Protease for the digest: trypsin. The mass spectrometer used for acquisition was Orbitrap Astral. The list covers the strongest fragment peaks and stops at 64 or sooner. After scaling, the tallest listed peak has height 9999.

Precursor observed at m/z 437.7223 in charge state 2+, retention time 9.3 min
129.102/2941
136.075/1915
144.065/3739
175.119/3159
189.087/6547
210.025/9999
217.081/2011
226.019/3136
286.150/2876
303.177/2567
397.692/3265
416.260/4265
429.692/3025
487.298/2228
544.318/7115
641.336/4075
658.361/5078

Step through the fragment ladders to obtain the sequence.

Precursor record: m/z 437.7223 | charge 2+ | neutral mass 873.430 Da.

The y series goes from the C-terminus, and its starting value is water plus a proton (19.018):
y1 175.119: +156.101 = R
y2 303.177: +128.058 = Q
y3 416.260: +113.083 = L/I
y4 487.298: +71.038 = A
y5 544.318: +57.020 = G
y6 658.361: +114.043 = N
Last y ion to whole peptide (MH+): 216.08 = a gap that may be D + T, or E + S (this step gives no order)

What the steps support is (216.08 Da)NGALQR; they leave the rest open. Leu and Ile weigh the same, so both are written L.

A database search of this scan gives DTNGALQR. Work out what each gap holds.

Gap 216.08 -> DT (216.075)
The peptide's calculated mass is 873.430 Da.

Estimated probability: 99%
Fragment assignments: 175.119 = y(1) | 303.177 = y(2) | 416.260 = y(3) | 487.298 = y(4) | 544.318 = y(5) | 658.361 = y(6) | 217.081 = b(2) | 286.150 = y(2)-NH3 | 641.336 = y(6)-NH3 | 189.087 = a(2)